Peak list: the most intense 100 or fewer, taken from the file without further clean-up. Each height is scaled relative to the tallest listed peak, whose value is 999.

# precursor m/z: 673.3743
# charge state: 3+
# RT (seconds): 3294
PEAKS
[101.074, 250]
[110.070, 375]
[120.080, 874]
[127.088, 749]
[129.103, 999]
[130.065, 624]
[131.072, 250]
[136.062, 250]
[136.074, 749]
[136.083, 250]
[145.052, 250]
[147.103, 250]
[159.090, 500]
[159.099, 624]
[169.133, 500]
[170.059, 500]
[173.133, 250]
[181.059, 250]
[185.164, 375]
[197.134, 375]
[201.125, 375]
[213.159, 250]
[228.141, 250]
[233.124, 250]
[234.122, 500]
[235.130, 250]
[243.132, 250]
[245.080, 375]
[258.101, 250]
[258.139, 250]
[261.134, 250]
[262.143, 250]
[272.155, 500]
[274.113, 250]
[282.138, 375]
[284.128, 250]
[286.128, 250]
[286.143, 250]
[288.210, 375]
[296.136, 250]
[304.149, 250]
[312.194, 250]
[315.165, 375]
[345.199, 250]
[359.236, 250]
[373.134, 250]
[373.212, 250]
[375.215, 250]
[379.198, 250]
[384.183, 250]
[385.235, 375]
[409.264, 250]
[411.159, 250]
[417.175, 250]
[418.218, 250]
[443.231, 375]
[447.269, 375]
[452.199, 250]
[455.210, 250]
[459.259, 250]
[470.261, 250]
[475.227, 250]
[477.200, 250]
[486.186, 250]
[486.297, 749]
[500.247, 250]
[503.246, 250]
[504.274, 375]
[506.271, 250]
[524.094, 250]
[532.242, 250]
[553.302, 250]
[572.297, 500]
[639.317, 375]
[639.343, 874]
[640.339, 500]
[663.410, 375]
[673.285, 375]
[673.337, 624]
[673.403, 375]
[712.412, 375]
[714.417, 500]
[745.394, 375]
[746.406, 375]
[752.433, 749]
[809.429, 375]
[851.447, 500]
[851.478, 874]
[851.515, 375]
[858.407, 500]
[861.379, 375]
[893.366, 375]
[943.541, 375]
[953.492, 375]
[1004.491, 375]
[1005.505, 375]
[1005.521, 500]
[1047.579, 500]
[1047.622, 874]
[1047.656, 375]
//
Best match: ITGTLIDEQPVVIYTIDK
Reliability: 90%
Runners-up: none in contention
PTMs: none; Explained intensity: 18%; Bond coverage: 7 of 17; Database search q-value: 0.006; Precursor neutral mass: 2017.101 Da
What each peak is:
129.103 y1-H2O
136.074 Imm-Y
197.134 b2-H2O
262.143 y2
373.212 b4
459.259 y4-NH3
486.297 b5
639.343 y5
714.417 b7
752.433 y6
953.492 b9-H2O
1047.622 y9

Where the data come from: Sample: Cannabis sativa. Proteins were digested with trypsin. MS2 spectra: CID, acquired on TripleTOF 6600.